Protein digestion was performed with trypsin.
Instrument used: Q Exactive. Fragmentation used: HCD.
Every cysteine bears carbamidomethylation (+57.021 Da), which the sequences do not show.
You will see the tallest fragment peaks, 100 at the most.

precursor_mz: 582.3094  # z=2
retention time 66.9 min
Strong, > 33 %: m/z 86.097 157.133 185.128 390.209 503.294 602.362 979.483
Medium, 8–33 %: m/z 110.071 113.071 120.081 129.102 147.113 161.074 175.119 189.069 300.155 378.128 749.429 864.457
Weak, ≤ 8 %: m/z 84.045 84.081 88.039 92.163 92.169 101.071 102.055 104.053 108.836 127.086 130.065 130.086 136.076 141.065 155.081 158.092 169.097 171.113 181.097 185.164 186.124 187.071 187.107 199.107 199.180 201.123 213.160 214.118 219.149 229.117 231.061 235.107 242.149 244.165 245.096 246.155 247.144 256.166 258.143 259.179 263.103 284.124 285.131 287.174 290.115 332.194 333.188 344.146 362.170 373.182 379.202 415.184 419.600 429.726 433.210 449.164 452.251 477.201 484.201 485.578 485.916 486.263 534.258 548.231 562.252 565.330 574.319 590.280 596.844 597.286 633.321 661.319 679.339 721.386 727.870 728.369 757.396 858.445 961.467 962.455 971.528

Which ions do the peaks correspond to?
86.097 L/I immonium; 88.039 D immonium; 120.081 F immonium; 157.133 a2+; 158.092 y1-NH3+; 171.113 int(LG); 175.119 y1+; 185.128 b2+; 185.164 int(VL-CO); 201.123 int(LD-CO); 213.160 int(VL); 219.149 int(FV-CO); 229.117 int(LD); 231.061 int(DD); 235.107 int(DF-CO); 246.155 y2+; 247.144 int(FV); 258.143 int(LGS); 263.103 int(DF); 300.155 b3+; 333.188 y3+; 344.146 int(LDD); 362.170 int(DFV); 373.182 y4-NH3+; 378.128 int(DDF); 390.209 y4+; 415.184 b4+; 477.201 int(DDFV); 486.263 y5-NH3+; 503.294 y5+; 534.258 a5+; 562.252 b5+; 602.362 y6+; 633.321 a6+; 661.319 b6+; 749.429 y7+; 864.457 y8+; 961.467 y9-H2O+; 962.455 y9-NH3+; 979.483 y9+

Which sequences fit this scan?
ALDDFVLGSAR - confident, 99%

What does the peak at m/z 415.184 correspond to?
For m/z 415.184, the assignment is b4+: the first 4 residues (ALDD), charge 1+.

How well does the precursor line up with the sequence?
The m/z calculates to 582.3064, so the error is +5.2 ppm.

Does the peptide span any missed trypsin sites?
Zero missed sites.